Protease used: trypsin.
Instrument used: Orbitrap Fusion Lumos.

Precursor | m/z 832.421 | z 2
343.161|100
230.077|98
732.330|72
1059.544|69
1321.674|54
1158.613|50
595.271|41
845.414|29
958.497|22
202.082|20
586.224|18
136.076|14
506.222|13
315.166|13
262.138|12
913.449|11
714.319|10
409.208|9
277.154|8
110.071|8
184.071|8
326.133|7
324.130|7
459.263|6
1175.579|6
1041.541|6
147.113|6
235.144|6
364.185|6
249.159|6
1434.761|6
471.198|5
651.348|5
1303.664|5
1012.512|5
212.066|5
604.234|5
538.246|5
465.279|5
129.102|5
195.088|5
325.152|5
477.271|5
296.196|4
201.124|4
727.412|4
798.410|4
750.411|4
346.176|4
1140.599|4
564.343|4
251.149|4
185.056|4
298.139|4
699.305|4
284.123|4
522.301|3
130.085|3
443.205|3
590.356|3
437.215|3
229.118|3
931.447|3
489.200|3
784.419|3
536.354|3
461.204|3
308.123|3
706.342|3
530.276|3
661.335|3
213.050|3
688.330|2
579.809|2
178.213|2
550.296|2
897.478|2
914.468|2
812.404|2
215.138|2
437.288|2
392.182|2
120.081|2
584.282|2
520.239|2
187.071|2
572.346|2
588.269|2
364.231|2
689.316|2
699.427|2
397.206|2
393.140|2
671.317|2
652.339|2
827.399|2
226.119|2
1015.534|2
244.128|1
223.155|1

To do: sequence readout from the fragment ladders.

Precursor (2+) at m/z 832.421: neutral mass 1662.827 Da.

y series (read from the C-terminus; start 19.018, water plus a proton):
y1 147.113: +128.095 = K
y2 262.138: +115.025 = D
y3 409.208: +147.070 = F
y4 538.246: +129.038 = E
y5 595.271: +57.025 = G
y6 732.330: +137.059 = H
y7 845.414: +113.084 = L/I
y8 958.497: +113.083 = L/I
y9 1059.544: +101.047 = T
y10 1158.613: +99.069 = V
y11 1321.674: +163.061 = Y
y12 1434.761: +113.087 = L/I
Delta (MH+ - last y): 229.07 = a gap, perhaps D + N

From a start of one proton (1.007), the b ions read from the N-terminal end:
b2 230.077: +229.070 = a gap, perhaps D + N
b3 343.161: +113.084 = L/I
b4 506.222: +163.061 = Y
b6 706.342: +200.120 = a gap, perhaps L/I + S, or T + V

So far the sequence reads [gap 229.070]LYVTLLHGEFDK, with masses in place of the unread parts. L stands for leucine or isoleucine, which have the same mass.

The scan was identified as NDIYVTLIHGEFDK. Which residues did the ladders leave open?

229.070: ND, 229.070 by calculation
Total: 1662.825 Da calculated, 1662.827 Da from the precursor.

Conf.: very high, 99%
Peak labels: 147.11: y1, 262.14: y2, 409.21: y3, 538.25: y4, 595.27: y5, 732.33: y6, 845.41: y7, 958.50: y8, 1059.54: y9, 530.28: y9 2+, 1158.61: y10, 579.81: y10 2+, 1321.67: y11, 661.34: y11 2+, 1434.76: y12, 230.08: b2, 343.16: b3, 506.22: b4, 706.34: b6, 129.10: y1-H2O, 130.09: y1-NH3, 244.13: y2-H2O, 392.18: y3-NH3, 520.24: y4-H2O, 714.32: y6-H2O, 827.40: y7-H2O, 1041.54: y9-H2O, 1140.60: y10-H2O, 1303.66: y11-H2O, 652.34: y11-H2O 2+, 212.07: b2-H2O, 213.05: b2-NH3, 325.15: b3-H2O, 326.13: b3-NH3, 489.20: b4-NH3, 588.27: b5-NH3, 688.33: b6-H2O, 689.32: b6-NH3, 202.08: a2, 315.17: a3, 187.07: int. GE, 195.09: int. HG, 201.12: int. VT, 215.14: int. TL, 223.16: int. IH-CO, 229.12: int. DI, 249.16: int. IY-CO, 251.15: int. IH, 277.15: int. IY, 324.13: int. HGE, 346.18: int. YVT-H2O, 364.19: int. YVT, 364.23: int. LIH, 437.22: int. IHGE, 465.28: int. TLIH, 471.20: int. HGEF, 477.27: int. IYVT, 110.07: Imm-H, 120.08: Imm-F, 136.08: Imm-Y